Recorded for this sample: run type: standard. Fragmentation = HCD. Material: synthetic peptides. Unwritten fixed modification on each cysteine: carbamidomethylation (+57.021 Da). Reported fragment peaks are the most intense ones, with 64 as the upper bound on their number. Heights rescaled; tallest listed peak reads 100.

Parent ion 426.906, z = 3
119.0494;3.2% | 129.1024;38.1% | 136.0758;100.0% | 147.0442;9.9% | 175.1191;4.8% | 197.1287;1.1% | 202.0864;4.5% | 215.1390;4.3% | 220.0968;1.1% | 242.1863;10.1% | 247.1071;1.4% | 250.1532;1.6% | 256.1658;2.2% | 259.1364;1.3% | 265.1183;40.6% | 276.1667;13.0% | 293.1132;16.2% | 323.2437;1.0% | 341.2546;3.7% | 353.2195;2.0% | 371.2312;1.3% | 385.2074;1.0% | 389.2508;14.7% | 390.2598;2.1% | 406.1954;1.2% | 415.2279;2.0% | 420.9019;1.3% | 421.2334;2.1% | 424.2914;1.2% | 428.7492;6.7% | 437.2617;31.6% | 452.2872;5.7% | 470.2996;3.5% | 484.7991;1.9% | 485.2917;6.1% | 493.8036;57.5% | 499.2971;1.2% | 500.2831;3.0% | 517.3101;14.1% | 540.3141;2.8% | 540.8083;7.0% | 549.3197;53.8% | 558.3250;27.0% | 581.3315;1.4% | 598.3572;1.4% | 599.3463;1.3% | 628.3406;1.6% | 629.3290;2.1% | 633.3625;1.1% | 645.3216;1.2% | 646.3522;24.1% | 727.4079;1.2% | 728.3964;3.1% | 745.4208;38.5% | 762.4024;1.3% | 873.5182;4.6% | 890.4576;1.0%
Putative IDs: {"YELKVEQITR": "99%"}
Modifications: none
Formula: C57H95N15O18
Intensity explained: 85%
Bonds covered: 9 of 9
Neutral mass: 1277.696 Da
Order not shown by the fragments: none
Labelled peaks:
175.12  y1
276.17  y2
389.25  y3
517.31  y4
646.35  y5
745.42  y6
873.52  y7
437.26  y7^2
493.80  y8^2
558.33  y9^2
293.11  b2
406.20  b3
633.36  b5
762.40  b6
890.46  b7
499.30  y4-H2O
500.28  y4-NH3
250.15  y4-H2O^2
628.34  y5-H2O
629.33  y5-NH3
727.41  y6-H2O
728.40  y6-NH3
428.75  y7-NH3^2
484.80  y8-H2O^2
485.29  y8-NH3^2
549.32  y9-H2O^2
265.12  a2
420.90  p-H2O^3
421.23  p-NH3^3
197.13  internal-IT-H2O
215.14  internal-IT
242.19  internal-LK
341.25  internal-LKV
353.22  internal-ELK-H2O
371.23  internal-ELK
470.30  internal-ELKV
136.08  immonium Y